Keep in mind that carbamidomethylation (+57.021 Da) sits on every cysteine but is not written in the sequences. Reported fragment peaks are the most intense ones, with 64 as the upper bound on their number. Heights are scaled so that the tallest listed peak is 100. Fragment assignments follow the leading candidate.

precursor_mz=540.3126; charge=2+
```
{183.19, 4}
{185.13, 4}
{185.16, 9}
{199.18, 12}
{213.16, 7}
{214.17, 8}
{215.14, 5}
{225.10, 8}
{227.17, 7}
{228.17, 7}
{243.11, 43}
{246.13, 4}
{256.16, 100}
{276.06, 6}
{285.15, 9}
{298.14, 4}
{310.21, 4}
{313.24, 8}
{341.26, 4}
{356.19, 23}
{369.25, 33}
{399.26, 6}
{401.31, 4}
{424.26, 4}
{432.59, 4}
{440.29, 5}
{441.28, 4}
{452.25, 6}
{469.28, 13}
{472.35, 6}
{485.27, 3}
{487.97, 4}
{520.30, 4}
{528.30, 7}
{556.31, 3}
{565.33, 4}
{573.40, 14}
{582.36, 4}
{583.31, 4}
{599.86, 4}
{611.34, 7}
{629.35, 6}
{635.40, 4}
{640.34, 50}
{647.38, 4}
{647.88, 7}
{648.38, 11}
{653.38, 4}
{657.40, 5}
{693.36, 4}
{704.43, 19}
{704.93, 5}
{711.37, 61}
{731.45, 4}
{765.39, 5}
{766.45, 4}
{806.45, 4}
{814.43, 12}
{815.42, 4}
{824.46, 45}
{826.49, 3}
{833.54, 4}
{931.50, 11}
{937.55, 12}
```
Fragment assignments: 243.11 [y2 +SH], 356.19 [y3 +L], 469.28 [y4 +L], 640.34 [y6 +GN], 711.37 [y7 +A], 824.46 [y8 +L], 937.55 [y9 +I], 256.16 [b2 +[+43.0058]-VI], 369.25 [b3 +L], 440.29 [b4 +A], 225.10 [y2-H2O], 693.36 [y7-H2O], 806.45 [y8-H2O], 228.17 [a2], 341.26 [a3], 185.13 [LA internal], 199.18 [IL-CO internal], 227.17 [IL internal], 285.15 [GNL internal]
Assignment: [+43.0058]-VILAGNLLSH
Estimated confidence: firm
Runners-up: none in contention
Calculated mass: 1078.6135 Da; Share of listed intensity explained: 63%; Bonds covered: 7 of 9; Protein: DNA polymerase delta subunit 2 (POLD2, P49005); Location: 241-250; Species: Homo sapiens; Measured neutral mass: 1078.611 Da

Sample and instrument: Sampled organism(s): Homo sapiens. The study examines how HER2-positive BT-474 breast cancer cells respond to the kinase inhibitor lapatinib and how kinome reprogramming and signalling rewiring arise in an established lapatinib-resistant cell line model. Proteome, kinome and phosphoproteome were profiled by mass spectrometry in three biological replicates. Sample conditions: strain: BT-474; material: cultured breast cancer cells; extract: full proteome, hydrophilic strong anion exchange fractionation; fraction: 7. The technique used to fragment the peptides was HCD.